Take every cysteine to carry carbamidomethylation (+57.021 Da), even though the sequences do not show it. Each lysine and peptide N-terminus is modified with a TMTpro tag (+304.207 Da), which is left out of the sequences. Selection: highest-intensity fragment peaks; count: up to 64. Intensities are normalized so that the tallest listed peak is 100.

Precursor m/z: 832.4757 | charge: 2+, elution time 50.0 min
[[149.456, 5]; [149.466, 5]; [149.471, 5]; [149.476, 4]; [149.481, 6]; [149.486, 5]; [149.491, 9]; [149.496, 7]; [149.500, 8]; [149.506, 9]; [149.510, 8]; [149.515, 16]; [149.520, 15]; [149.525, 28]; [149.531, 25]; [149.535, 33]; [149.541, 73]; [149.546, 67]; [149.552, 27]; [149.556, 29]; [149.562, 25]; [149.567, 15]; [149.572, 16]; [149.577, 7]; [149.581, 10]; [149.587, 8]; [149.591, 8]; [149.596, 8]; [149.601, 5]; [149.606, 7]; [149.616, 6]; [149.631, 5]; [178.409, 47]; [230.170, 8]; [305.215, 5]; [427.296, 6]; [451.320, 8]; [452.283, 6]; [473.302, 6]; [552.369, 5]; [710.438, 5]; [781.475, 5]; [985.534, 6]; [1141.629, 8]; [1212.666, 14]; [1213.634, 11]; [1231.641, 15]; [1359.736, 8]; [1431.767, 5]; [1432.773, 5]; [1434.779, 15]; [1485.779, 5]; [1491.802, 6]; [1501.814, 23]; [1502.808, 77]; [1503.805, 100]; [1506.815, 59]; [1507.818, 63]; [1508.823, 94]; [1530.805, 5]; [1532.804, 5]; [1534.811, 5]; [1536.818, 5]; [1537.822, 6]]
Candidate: FAGVFHVEK + a sodium ion in place of a proton (+21.982 Da) (site open)
Probability correct: 30%
Observed mass: 1662.937 Da
Fragment assignments: 305.215 -> whole tag; 451.320 -> y1; 452.283 -> b1; 985.534 -> y5; 1141.629 -> y7; 1212.666 -> y8; 1213.634 -> b8

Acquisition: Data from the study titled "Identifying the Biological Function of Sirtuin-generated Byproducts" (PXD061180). Origin (species): Homo sapiens. Sample conditions: strain: HCT116; material: cell lysate; extract: soluble fraction after 48-58 °C heat gradient; multiplexed treatments: water control, O-acetyl-ADP-ribose, ADP-ribose, nicotinamide, NAD, AMP (1 mM each). Digestion was done with trypsin. Instrument used: Orbitrap Fusion Lumos. Fragmentation used: HCD.